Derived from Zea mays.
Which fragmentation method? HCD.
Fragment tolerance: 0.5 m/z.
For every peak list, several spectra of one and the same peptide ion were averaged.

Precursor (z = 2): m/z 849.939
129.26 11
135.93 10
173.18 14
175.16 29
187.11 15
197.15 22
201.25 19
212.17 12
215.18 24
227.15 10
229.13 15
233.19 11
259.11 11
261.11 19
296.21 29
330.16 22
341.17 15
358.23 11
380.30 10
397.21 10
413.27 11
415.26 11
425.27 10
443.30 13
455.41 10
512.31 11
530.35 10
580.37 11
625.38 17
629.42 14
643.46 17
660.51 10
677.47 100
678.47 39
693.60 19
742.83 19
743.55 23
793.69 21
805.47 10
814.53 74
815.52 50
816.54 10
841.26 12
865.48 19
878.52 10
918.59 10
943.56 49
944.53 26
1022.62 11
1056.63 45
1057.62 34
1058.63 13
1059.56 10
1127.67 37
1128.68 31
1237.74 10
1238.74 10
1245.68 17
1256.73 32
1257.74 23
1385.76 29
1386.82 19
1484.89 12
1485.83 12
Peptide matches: {"ITVEEALEHPYLER": "high, 99%"}
Elemental formula: C76H119N19O25 | Cleavages seen: 11 of 13 | Stretches of unproven order: Y11-E13
Explained peaks: 175.16 [y(1)], 580.37 [y(4)], 677.47 [y(5)], 814.53 [y(6)], 943.56 [y(7)], 1056.63 [y(8)], 1127.67 [y(9)], 1256.73 [y(10)], 1385.76 [y(11)], 693.60 [y(11)^2+], 1484.89 [y(12)], 793.69 [y(13)^2+], 215.18 [b(2)], 443.30 [b(4)], 643.46 [b(6)], 1022.62 [b(9)], 660.51 [y(5)-NH3], 197.15 [b(2)-H2O], 296.21 [b(3)-H2O], 425.27 [b(4)-H2O], 625.38 [b(6)-H2O], 415.26 [a(4)], 841.26 [p-H2O^2+], 678.47 [y(5) isotope], 815.52 [y(6) isotope], 944.53 [y(7) isotope], 1057.62 [y(8) isotope], 1128.68 [y(9) isotope], 1257.74 [y(10) isotope], 1386.82 [y(11) isotope], 1485.83 [y(12) isotope]